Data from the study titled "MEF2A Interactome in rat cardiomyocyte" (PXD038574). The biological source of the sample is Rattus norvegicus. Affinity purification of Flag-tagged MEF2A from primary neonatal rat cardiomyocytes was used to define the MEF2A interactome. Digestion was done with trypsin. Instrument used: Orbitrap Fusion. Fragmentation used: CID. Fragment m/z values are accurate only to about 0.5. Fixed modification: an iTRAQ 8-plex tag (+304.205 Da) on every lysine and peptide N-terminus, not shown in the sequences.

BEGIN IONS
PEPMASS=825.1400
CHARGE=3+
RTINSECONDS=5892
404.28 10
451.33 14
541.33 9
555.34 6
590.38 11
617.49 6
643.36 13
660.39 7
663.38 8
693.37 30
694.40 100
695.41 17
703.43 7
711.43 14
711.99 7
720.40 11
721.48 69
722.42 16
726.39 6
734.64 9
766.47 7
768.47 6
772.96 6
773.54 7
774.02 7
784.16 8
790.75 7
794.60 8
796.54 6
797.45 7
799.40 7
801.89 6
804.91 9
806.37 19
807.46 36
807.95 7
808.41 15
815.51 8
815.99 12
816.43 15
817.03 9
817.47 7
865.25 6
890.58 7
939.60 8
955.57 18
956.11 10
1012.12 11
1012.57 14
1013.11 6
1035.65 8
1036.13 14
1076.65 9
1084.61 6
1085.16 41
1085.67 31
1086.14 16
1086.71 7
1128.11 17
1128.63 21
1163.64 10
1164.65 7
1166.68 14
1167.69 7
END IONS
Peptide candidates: {"VNVKNEEIDEMIK": 0.98}
PTMs: only the fixed ones | Molecular formula: C87[13C]21H185N26[15N]3O33S | Monoisotopic mass: 2472.4026 Da | Error: -1.8 ppm | Share of listed intensity explained: 17% | Cleavages seen: 7 of 12 | Source protein: Myosin regulatory light chain 2, ventricular/cardiac muscle isoform (Myl2, P08733) | Protein positions: 59-71 | Organism: Rattus norvegicus | Observed mass: 2472.398 Da | Order not fixed by the main ion series: N2-V3, K4-N5, D9-M11
Marked peaks:
451.33 y(1)
939.60 y(5)
1035.65 y(12)²⁺
404.28 b(1)
617.49 b(3)
1163.64 b(5)
711.43 b(7)²⁺
955.57 b(11)²⁺
1012.12 b(12)²⁺
807.46 y(4)-NH3
816.43 b(9)-H2O²⁺